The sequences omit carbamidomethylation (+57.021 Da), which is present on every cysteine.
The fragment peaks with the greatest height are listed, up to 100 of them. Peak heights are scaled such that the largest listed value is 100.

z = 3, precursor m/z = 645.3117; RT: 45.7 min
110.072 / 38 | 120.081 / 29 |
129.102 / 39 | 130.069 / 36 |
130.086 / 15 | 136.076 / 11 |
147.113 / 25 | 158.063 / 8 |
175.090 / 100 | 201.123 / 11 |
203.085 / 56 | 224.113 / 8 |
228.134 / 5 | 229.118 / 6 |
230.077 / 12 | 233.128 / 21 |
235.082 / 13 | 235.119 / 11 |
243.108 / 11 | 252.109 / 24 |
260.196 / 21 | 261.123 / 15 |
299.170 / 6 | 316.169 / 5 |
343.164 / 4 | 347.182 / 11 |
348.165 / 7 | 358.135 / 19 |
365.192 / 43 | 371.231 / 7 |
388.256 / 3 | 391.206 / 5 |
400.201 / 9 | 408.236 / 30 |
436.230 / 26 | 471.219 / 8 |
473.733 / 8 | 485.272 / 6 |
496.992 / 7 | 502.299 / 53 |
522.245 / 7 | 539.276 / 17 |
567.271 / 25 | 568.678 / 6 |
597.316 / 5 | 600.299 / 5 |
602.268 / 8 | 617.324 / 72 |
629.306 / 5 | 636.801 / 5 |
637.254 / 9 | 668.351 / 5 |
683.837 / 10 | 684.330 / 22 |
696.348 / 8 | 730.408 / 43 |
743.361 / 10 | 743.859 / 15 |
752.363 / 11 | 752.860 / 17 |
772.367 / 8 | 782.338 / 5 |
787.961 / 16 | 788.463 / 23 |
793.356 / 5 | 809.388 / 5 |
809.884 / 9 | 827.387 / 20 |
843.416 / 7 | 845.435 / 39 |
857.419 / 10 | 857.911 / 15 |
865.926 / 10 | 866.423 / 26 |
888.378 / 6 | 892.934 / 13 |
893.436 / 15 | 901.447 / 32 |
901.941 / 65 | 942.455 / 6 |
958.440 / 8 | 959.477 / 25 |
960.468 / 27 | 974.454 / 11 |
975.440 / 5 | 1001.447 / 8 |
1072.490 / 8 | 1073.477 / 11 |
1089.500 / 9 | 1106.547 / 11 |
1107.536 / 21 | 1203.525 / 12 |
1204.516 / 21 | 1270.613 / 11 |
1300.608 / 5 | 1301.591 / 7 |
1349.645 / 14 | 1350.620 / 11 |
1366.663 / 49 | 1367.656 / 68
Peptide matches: {"MALNHPYFNDLDNQIK via the M+1 peak": "medium, 70%", "MALNHPYFN[Deamidated]DLDNQIK": "very low, 20%"}
Neutral mass: 1932.913 Da (M+1 peak)
Fragment ions, taking the likeliest candidate:
110.072: H immonium
120.081: F immonium
129.102: y1-H2O
130.086: y1-NH3
136.076: Y immonium
147.113: y1
175.090: a2
201.123: internal-DL-CO
203.085: b2
224.113: internal-NH-CO
228.134: internal-LN
229.118: internal-DL
230.077: internal-ND
233.128: internal-PY-CO
235.119: internal-HP
243.108: internal-NQ
252.109: internal-NH
260.196: y2
261.123: internal-PY
299.170: internal-ALN
316.169: b3
358.135: internal-DNQ
365.192: internal-LNH
371.231: y3-NH3
388.256: y3
436.230: internal-ALNH
471.219: internal-LDNQ
485.272: y4-NH3
502.299: y4
539.276: a5
567.271: b5
600.299: y5-NH3
602.268: b10^2
617.324: y5
683.837: y11^2
730.408: y6
743.361: y12-H2O^2
743.859: y12-H2O^2 13C
752.363: y12^2
752.860: y12^2 13C
809.388: y13^2
809.884: y13^2 13C
827.387: b7
845.435: y7
857.419: y14-NH3^2
865.926: y14^2
866.423: y14^2 13C
892.934: y15-NH3^2
893.436: y15-NH3^2 13C
901.447: y15^2
901.941: y15^2 13C
942.455: y8-NH3
959.477: y8
974.454: b8
1106.547: y9
1203.525: b10
1349.645: y11-NH3
1366.663: y11
1367.656: y11 13C

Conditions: Taxonomy: Homo sapiens. The protease used was trypsin. The experiment used HCD for fragmentation.